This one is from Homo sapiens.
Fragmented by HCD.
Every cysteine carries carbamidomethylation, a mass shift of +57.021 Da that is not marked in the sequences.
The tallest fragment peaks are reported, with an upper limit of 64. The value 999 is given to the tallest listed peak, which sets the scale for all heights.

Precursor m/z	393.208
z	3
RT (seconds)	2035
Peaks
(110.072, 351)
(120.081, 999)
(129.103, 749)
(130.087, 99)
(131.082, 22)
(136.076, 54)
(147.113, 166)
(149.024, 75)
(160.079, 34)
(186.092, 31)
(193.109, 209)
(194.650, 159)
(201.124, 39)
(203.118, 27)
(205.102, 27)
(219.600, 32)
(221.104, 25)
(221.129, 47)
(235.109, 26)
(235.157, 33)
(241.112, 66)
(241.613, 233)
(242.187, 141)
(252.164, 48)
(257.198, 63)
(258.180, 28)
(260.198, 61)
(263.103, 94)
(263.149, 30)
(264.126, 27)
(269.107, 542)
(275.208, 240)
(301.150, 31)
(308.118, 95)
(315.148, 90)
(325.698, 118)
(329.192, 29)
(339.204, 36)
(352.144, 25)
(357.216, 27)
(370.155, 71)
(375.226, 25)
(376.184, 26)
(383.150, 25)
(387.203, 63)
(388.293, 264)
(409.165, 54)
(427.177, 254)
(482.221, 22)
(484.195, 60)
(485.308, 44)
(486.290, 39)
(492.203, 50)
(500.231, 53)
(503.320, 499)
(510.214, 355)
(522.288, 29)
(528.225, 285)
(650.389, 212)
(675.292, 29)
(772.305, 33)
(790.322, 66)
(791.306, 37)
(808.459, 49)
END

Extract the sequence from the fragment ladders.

Given a precursor m/z of 393.208 and a charge of 3+, the neutral mass equals 1176.602 Da.

Series: y; read from: C-terminus; start: water plus a proton (19.018):
y1 147.113: +128.095 = K
y2 275.208: +128.095 = K
y3 388.293: +113.085 = L/I
y4 503.320: +115.027 = D
y5 650.389: +147.069 = F
y7 808.459: +158.070 = possibly A + S, or G + T (order not shown)
Between the last y ion and the whole peptide (MH+): 369.15 = a gap, not read here

From a start of one proton (1.007), the b ions read from the N-terminal end:
b2 269.107: +268.100 = possibly H + M (order not shown)
b3 370.155: +101.048 = T
b4 427.177: +57.022 = G
b5 528.225: +101.048 = T
b6 675.292: +147.067 = F
b7 790.322: +115.030 = D
From the final b ion to the full peptide (MH+, water subtracted): 369.28 = a gap, not read here

That gives [268.100 Da]TGTFDLKK; these steps do not settle the rest. L stands for leucine or isoleucine, which have the same mass.

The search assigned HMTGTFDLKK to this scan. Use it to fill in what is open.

268.100 = HM (calculated 268.099)
The whole peptide comes to 1176.596 Da, against 1176.602 measured.

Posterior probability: 99%
Annotated peaks: 147.113 (y1) | 275.208 (y2) | 388.293 (y3) | 194.650 (y3++) | 503.320 (y4) | 252.164 (y4++) | 650.389 (y5) | 325.698 (y5++) | 808.459 (y7) | 269.107 (b2) | 370.155 (b3) | 427.177 (b4) | 528.225 (b5) | 675.292 (b6) | 790.322 (b7) | 129.103 (y1-H2O) | 130.087 (y1-NH3) | 257.198 (y2-H2O) | 258.180 (y2-NH3) | 485.308 (y4-H2O) | 486.290 (y4-NH3) | 352.144 (b3-H2O) | 409.165 (b4-H2O) | 510.214 (b5-H2O) | 772.305 (b7-H2O) | 241.112 (a2) | 500.231 (a5) | 387.203 (prec-H2O+++) | 235.109 (int. FD-CO) | 242.187 (int. LK) | 263.103 (int. FD) | 357.216 (int. DLK) | 110.072 (imm. H) | 120.081 (imm. F)